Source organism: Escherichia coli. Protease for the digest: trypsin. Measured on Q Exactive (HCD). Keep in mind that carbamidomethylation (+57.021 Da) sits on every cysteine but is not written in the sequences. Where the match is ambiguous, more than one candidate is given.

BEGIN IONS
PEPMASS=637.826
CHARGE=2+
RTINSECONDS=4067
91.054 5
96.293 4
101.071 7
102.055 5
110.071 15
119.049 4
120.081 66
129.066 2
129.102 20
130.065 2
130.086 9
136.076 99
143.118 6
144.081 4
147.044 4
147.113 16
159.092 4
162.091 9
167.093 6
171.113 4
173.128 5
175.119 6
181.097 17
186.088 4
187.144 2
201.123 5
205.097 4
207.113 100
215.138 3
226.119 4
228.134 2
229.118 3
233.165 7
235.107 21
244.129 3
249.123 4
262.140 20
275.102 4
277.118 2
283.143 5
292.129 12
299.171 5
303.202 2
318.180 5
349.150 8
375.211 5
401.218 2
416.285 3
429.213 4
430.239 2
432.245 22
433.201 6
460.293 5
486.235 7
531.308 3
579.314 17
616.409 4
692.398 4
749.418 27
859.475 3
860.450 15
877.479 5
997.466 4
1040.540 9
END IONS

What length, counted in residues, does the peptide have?
Number of residues: 11.

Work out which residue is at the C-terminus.
Lysine (K).

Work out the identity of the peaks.
101.071  imm(Q)
120.081  imm(F)
129.102  y1-18
130.086  y1-17
136.076  imm(Y)
143.118  int. GL-28
147.113  y1
171.113  int. GL
186.088  int. QG
201.123  int. LD-28
205.097  int. FG
207.113  a2
229.118  int. LD
235.107  b2
244.129  y2-18
262.140  y2
292.129  int. YQ
299.171  int. QGL
318.180  int. GLF
349.150  int. YQG
375.211  y7^2+
430.239  y8-18^2+
432.245  y4
579.314  y5
692.398  y6
749.418  y7
860.450  y8-17
877.479  y8
1040.540  y9

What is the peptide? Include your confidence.
SFYQGLFGLDK
Match probability: 0.99
Also possible: nothing close

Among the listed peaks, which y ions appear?
y1, y2, y4, y5, y6, y7, y8 and y9.